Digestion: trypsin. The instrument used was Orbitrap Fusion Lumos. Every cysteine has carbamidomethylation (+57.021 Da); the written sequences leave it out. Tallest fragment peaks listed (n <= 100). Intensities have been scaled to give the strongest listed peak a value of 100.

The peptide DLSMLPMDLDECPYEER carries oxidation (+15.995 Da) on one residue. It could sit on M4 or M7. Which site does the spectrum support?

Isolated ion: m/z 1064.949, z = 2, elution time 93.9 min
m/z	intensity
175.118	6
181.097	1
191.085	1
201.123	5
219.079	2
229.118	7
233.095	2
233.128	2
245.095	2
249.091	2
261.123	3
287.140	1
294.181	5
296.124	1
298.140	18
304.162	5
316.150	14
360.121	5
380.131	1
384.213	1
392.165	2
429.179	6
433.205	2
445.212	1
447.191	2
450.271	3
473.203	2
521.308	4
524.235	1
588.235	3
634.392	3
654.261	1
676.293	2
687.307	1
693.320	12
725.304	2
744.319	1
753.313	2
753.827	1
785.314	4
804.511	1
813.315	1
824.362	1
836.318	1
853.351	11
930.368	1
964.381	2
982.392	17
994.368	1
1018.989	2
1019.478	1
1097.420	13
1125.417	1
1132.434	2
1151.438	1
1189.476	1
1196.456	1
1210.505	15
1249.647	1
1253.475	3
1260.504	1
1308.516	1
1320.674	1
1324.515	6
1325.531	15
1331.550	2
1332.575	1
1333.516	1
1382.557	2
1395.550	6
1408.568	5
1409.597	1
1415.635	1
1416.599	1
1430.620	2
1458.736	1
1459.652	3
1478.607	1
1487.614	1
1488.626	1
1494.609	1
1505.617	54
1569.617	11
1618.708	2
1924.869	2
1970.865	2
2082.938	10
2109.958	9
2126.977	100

It is M7, and not M4, that fits b4 at 447.191, y12++ at 785.314 and y12 at 1569.617. The peptide is DLSMLPM[Oxidation]DLDECPYEER, with the modification on M7.

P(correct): 0.99
Identified fragments: 175.118: y1 | 201.123: a2 | 229.118: b2 | 298.140: b3-H2O | 304.162: y2 | 316.150: b3 | 360.121: int. PM[Oxidation]D | 429.179: b4-H2O | 433.205: y3 | 447.191: b4 | 473.203: int. LPM[Oxidation]D | 588.235: int. PM[Oxidation]DLD | 654.261: y10-H2O++ | 676.293: y5-NH3 | 693.320: y5 | 753.313: y12-CH4SO++ | 785.314: y12++ | 836.318: y6-NH3 | 853.351: y6 | 964.381: y7-H2O | 982.392: y7 | 1097.420: y8 | 1210.505: y9 | 1308.516: y10-NH3 | 1325.531: y10 | 1408.568: y11-CH4SO | 1505.617: y12-CH4SO | 1569.617: y12 | 1618.708: y13-CH4SO
Another precursor seems to contribute: TMM[Oxidation]YQHADMAGAAVIAGVFK [z=2] - 233.095: b2 | 294.181: y2 | 380.131: b3 | 450.271: y4 | 521.308: y5 | 634.392: y6 | 994.368: b8 | 1125.417: b9 | 1196.456: b10 | 1253.475: b11 | 1324.515: b12 | 1395.550: b13 | 1494.609: b14